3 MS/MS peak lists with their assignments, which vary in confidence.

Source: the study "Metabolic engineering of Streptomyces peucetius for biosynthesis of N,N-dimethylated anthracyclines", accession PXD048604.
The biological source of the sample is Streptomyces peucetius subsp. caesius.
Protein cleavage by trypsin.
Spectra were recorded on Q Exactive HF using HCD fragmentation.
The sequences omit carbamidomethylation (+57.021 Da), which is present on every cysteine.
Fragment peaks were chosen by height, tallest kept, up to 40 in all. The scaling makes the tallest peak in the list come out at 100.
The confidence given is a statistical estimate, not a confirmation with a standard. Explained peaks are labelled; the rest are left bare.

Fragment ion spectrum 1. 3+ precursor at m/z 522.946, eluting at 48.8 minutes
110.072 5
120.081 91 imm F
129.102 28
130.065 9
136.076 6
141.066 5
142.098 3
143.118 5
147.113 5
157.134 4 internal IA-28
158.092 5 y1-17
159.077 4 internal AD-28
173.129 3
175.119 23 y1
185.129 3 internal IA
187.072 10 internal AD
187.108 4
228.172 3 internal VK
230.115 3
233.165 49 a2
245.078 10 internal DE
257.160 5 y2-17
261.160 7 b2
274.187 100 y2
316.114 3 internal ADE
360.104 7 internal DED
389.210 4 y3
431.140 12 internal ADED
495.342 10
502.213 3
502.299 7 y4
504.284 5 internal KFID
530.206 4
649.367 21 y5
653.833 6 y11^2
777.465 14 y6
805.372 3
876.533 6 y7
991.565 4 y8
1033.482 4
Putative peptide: FIADEDVKFIDVR
Confidence: confident, 99%
From protein: Glutamine synthetase (glnA, A0ABY6I4A8) | Residues: 11-23 | Observed mass: 1565.816 Da

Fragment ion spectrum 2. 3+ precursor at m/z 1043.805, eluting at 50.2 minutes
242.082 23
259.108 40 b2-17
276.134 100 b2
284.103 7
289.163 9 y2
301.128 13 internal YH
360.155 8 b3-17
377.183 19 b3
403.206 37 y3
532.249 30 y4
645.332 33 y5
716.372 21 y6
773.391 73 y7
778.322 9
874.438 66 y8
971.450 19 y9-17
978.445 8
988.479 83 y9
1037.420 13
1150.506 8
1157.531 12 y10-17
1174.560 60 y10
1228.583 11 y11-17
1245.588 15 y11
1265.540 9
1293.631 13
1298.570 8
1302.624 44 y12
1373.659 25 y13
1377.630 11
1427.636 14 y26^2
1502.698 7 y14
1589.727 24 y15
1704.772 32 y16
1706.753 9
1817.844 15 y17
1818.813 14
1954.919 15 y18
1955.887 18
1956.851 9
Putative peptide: FQTSANESFYHIDSEAGAWNTGAIENNR
Confidence: tentative, 50%
Also possible: FQTSANESFYHIDSEAGAWNTGALENNR - tentative, 50%
The I/L forms fit the peaks equally well.
Observed mass: 3128.393 Da

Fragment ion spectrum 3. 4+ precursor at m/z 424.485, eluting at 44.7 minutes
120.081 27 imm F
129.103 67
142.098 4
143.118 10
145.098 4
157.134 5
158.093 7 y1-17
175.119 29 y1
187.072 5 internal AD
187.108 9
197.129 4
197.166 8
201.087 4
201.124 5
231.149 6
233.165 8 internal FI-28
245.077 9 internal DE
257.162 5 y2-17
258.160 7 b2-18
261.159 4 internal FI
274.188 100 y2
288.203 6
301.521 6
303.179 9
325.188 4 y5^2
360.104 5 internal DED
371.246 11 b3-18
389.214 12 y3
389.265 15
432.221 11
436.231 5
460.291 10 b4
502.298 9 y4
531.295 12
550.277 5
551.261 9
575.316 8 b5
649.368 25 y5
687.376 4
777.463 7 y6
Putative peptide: KFIADEDVKFIDVR
Confidence: confident, 99%
From protein: Glutamine synthetase (glnA, A0ABY6I4A8) | Residues: 10-23 | Observed mass: 1693.911 Da